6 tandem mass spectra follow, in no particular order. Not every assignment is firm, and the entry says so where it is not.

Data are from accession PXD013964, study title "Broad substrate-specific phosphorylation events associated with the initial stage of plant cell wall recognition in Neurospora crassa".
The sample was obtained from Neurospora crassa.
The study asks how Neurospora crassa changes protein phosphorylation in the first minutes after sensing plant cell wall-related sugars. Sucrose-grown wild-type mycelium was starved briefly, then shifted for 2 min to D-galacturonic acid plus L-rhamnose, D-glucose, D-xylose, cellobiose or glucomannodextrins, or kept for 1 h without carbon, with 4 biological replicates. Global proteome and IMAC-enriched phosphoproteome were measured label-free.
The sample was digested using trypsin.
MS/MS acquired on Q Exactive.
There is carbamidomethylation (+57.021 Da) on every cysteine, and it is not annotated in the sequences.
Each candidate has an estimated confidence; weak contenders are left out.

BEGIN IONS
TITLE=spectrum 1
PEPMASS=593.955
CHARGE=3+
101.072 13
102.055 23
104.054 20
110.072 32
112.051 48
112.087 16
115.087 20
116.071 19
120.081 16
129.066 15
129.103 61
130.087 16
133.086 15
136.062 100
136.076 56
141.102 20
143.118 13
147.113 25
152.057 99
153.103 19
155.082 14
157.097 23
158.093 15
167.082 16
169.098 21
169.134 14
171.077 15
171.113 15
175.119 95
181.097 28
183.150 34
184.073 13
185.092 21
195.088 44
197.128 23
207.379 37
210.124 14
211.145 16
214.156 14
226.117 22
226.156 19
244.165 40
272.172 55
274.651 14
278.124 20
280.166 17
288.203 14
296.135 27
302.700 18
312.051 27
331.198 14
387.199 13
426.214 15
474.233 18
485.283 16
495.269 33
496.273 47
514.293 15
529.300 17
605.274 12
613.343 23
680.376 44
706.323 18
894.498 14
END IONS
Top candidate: QIS[+79.9663]PLSTSGNVSPTSPK
Assignment confidence: 35%
Could also be: QISPLSTSGNVS[+79.9663]PTSPK 30%; QISPLSTS[+79.9663]GNVSPTSPK 10%; QISPLS[+79.9663]TSGNVSPTSPK 5%
Annotated peaks, assuming the first: 129.10 (y1-H2O); 244.17 (y2); 147.11 (y1); 157.10 (y3-H2O++); 226.16 (y2-H2O); 706.32 (b6); 529.30 (y5); 130.09 (y1-NH3); 214.16 (a2); 331.20 (y3); 101.07 (a1)

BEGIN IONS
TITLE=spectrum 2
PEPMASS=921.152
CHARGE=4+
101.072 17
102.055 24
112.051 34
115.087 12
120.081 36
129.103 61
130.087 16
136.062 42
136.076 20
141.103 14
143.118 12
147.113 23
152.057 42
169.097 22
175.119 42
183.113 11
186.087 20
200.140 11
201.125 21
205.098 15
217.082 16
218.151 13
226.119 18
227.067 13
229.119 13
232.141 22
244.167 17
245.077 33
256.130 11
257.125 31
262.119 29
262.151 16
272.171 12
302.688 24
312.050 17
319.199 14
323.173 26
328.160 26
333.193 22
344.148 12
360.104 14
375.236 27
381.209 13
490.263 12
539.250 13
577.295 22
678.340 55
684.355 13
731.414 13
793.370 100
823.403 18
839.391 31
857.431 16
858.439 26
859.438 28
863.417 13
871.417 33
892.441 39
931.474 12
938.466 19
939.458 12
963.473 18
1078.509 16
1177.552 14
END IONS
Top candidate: ANAAITS[+79.9663]PTEEQPPQSETAQVEDEDAVDTSDLSR
Assignment confidence: 65%
Could also be: ANAAIT[+79.9663]SPTEEQPPQSETAQVEDEDAVDTSDLSR 10%; ANAAITSPT[+79.9663]EEQPPQSETAQVEDEDAVDTSDLSR 5%
Annotated peaks, assuming the first: 793.37 (y7); 678.34 (y6); 175.12 (y1); 892.44 (y8); 257.13 (b3); 375.24 (y3); 323.17 (internal QPP); 328.16 (b4); 102.06 (imm E); 577.30 (y5); 186.09 (b2); 938.47 (b10-H3PO4); 963.47 (y9); 101.07 (imm Q); 262.15 (y2); 1078.51 (y10); 360.10 (internal DED); 539.25 (internal PPQSE); 344.15 (internal VED); 490.26 (y4)

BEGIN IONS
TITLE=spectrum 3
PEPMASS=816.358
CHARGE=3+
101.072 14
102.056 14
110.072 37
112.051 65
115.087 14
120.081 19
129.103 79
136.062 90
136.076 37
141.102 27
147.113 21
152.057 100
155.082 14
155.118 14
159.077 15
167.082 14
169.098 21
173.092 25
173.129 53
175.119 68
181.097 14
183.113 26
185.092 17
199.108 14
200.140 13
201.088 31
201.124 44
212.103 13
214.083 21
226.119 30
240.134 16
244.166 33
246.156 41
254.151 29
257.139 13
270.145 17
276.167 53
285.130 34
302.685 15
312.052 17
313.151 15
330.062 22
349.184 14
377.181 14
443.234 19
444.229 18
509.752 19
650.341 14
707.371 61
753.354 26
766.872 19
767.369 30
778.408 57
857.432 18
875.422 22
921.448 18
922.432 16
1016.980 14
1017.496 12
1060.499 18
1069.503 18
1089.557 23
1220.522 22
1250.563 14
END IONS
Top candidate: ISGYDGSRAES[+79.9663]VS[+79.9663]SIAGTTVSSR
Assignment confidence: 25%
Could also be: ISGYDGSRAES[+79.9663]VSS[+79.9663]IAGTTVSSR 20%; ISGYDGS[+79.9663]RAESVS[+79.9663]SIAGTTVSSR 15%; ISGYDGS[+79.9663]RAES[+79.9663]VSSIAGTTVSSR 5%
Annotated peaks, assuming the first: 175.12 (y1); 707.37 (y7); 778.41 (y8); 173.13 (a2); 201.12 (b2); 136.08 (imm Y); 183.11 (b2-H2O); 240.13 (b3-H2O); 102.06 (imm E); 349.18 (y3)

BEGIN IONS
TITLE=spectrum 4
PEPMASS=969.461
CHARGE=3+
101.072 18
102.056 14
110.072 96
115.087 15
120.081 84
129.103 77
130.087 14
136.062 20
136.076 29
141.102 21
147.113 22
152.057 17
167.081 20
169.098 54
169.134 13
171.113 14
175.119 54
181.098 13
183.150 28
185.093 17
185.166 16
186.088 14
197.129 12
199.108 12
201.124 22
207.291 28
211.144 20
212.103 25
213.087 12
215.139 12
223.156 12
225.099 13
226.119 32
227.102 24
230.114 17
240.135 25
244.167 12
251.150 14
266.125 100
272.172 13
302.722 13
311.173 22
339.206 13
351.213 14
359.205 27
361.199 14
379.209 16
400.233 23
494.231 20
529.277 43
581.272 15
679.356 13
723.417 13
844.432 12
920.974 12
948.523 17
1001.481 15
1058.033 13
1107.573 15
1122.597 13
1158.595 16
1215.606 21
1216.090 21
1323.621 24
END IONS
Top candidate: AGHIDSIIVGERPGT[+79.9663]PENPEIDEPQR
Assignment confidence: 90%
Could also be: none in contention
Theoretical neutral mass: 2905.3607 Da; Explained intensity: 33%; Bonds covered: 8 of 25; Residues whose order the peaks leave open: A1-H3, I7-T15, P16-D22, P24-Q25
Annotated peaks: 266.13 (b3); 110.07 (imm H); 175.12 (y1); 529.28 (y4); 1323.62 (y11); 400.23 (y3); 1215.61 (y22-H3PO4++); 494.23 (b5); 101.07 (a2); 379.21 (b4); 1001.48 (y18-H3PO4++); 581.27 (b6); 361.20 (b4-H2O); 351.21 (a4); 102.06 (imm E); 1058.03 (y19-H3PO4++)

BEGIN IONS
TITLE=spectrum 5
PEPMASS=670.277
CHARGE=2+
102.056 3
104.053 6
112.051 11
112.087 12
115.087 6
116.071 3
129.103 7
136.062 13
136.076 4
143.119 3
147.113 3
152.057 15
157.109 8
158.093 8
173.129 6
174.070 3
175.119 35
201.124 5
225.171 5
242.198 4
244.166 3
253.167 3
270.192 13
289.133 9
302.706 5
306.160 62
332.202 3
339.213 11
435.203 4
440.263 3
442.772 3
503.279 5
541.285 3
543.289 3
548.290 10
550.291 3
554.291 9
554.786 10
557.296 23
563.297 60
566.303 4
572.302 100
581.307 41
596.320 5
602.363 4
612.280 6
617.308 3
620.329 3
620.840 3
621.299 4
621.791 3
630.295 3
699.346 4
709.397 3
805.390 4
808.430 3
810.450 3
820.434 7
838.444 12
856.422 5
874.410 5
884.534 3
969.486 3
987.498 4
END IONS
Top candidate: RLS[+79.9663]TSS[+79.9663]IEMR
Assignment confidence: 80%
Could also be: RLS[+79.9663]TS[+79.9663]SIEMR 15%
Annotated peaks, assuming the first: 306.16 (y2); 175.12 (y1); 270.19 (b2); 112.09 (imm R-NH3); 339.21 (b3-H3PO4); 548.29 (y4); 289.13 (y2-NH3); 157.11 (y1-H2O); 158.09 (y1-NH3); 104.05 (imm M); 805.39 (y7-H3PO4); 242.20 (a2); 435.20 (y3); 440.26 (b4-H3PO4); 617.31 (y5-H3PO4); 102.06 (imm E); 253.17 (b2-NH3)

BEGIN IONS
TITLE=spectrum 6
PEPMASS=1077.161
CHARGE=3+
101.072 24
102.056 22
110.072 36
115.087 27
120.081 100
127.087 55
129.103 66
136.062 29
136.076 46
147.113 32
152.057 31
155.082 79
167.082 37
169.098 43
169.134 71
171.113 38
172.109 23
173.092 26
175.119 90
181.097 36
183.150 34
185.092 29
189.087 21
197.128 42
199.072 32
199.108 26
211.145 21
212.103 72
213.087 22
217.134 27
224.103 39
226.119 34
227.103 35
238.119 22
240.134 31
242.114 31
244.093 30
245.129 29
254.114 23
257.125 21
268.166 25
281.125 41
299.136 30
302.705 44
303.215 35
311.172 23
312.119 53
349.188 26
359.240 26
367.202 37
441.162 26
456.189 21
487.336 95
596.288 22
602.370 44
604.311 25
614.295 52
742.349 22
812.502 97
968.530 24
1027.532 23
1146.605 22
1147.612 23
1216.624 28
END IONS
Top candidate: GPGSYGIGASSPFGGPVNEDSTESS[+79.9663]PLDAIRK
Assignment confidence: 50%
Could also be: GPGSYGIGASSPFGGPVNEDSTES[+79.9663]SPLDAIRK 15%; GPGSYGIGASSPFGGPVNEDS[+79.9663]TESSPLDAIRK 10%; GPGSYGIGASSPFGGPVNEDST[+79.9663]ESSPLDAIRK 5%
Annotated peaks, assuming the first: 120.08 (imm F); 812.50 (y7); 487.34 (y4); 155.08 (b2); 212.10 (b3); 129.10 (y1-H2O); 127.09 (a2); 614.30 (b7-H2O); 136.08 (imm Y); 602.37 (y5); 281.13 (b4-H2O); 224.10 (internal PGS-H2O); 303.22 (y2); 147.11 (y1); 242.11 (internal PGS); 299.14 (b4); 311.17 (internal PVN); 102.06 (imm E); 742.35 (b9-H2O)